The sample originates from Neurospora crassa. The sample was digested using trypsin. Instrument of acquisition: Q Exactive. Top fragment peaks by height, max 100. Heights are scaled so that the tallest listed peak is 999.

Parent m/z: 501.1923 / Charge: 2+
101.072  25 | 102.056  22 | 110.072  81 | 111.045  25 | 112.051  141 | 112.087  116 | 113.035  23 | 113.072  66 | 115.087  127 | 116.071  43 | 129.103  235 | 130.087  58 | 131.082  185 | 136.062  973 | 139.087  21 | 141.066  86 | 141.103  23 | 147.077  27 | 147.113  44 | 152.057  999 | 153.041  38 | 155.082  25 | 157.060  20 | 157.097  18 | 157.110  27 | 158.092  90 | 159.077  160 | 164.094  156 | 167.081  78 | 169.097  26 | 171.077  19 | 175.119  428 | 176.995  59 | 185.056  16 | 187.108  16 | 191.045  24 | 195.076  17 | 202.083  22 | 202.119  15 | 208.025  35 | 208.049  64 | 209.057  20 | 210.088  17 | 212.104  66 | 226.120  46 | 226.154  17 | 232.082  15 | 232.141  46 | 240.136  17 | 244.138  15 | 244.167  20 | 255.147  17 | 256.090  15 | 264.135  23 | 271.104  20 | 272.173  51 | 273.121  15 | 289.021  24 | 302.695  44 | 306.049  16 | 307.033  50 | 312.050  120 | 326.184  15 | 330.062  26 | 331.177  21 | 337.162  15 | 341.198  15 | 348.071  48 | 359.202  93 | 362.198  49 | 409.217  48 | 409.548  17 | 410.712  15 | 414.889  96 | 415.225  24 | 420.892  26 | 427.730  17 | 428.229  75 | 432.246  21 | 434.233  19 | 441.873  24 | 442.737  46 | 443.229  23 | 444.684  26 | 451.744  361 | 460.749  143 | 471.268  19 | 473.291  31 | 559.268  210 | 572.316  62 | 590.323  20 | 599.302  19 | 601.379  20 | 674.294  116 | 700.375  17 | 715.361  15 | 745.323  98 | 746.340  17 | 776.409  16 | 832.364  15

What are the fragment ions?
175.119 y1, 359.202 y3, 159.077 b2, 157.110 y1-H2O, 158.092 y1-NH3, 244.138 y2-H2O, 341.198 y3-H2O, 428.229 y4-H3PO4, 559.268 y5-H3PO4, 674.294 y6-H3PO4, 745.323 y7-H3PO4, 832.364 y8-H3PO4, 141.066 b2-H2O, 212.104 b3-H2O, 131.082 a2, 202.119 a3, 112.087 imm. R-NH3

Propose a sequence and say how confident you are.
ASADMS(ph)PSR [98%]

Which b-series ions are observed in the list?
b2.

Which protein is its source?
Pre-mRNA-splicing factor cwc22 (msp-1, Q7RX84), residues 2 to 10.

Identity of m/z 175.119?
The peak at m/z 175.119 is the ion y1, which here means the last residue (R), charge 1+.